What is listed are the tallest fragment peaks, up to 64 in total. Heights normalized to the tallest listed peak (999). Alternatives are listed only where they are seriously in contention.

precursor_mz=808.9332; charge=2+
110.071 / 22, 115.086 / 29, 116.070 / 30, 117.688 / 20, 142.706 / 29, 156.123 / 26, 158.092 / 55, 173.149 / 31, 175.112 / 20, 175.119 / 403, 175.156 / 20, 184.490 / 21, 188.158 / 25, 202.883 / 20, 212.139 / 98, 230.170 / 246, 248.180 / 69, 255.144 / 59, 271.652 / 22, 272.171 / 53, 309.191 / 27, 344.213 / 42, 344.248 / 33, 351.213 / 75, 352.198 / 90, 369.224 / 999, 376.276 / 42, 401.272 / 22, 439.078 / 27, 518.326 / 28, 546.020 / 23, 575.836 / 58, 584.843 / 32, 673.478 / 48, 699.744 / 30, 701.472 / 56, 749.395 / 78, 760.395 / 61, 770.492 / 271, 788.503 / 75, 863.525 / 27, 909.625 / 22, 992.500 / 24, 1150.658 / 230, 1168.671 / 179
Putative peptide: (+229.16)-NK(+229.16)S(+79.97)PPADPPR
Confidence: confident
Chemical formula: C62[13C]8H116N17[15N]2O22P; Monoisotopic mass: 1615.8489 Da; Bonds covered: 6 of 9; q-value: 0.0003; Order taken from the database: P4-D7
Ions assigned:
110.071 / 22 [?], 115.086 / 29 [?], 116.070 / 30 [?], 117.688 / 20 [?], 142.706 / 29 [?], 156.123 / 26 [?], 158.092 / 55 [y1-NH3], 173.149 / 31 [?], 175.112 / 20 [?], 175.119 / 403 [y1], 175.156 / 20 [?], 184.490 / 21 [?], 188.158 / 25 [?], 202.883 / 20 [?], 212.139 / 98 [?], 230.170 / 246 [tag ion], 248.180 / 69 [?], 255.144 / 59 [y2-NH3], 271.652 / 22 [?], 272.171 / 53 [y2], 309.191 / 27 [?], 344.213 / 42 [b1], 344.248 / 33 [?], 351.213 / 75 [y3-H2O], 352.198 / 90 [y3-NH3], 369.224 / 999 [y3], 376.276 / 42 [?], 401.272 / 22 [?], 439.078 / 27 [?], 518.326 / 28 [b6-H3PO4^2], 546.020 / 23 [?], 575.836 / 58 [b7-H3PO4^2], 584.843 / 32 [?], 673.478 / 48 [a2], 699.744 / 30 [?], 701.472 / 56 [b2], 749.395 / 78 [y7], 760.395 / 61 [?], 770.492 / 271 [b3-H3PO4], 788.503 / 75 [?], 863.525 / 27 [?], 909.625 / 22 [?], 992.500 / 24 [?], 1150.658 / 230 [b7-H3PO4], 1168.671 / 179 [?]

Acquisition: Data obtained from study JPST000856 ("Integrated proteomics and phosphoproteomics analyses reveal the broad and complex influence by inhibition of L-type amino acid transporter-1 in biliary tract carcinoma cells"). Organism of origin: Homo sapiens. Sample conditions: strain: HuCCT1; material: biliary tract cancer cells; extract: IMAC phosphopeptide enrichment. The proteins underwent trypsin digestion. The instrument used was Q Exactive.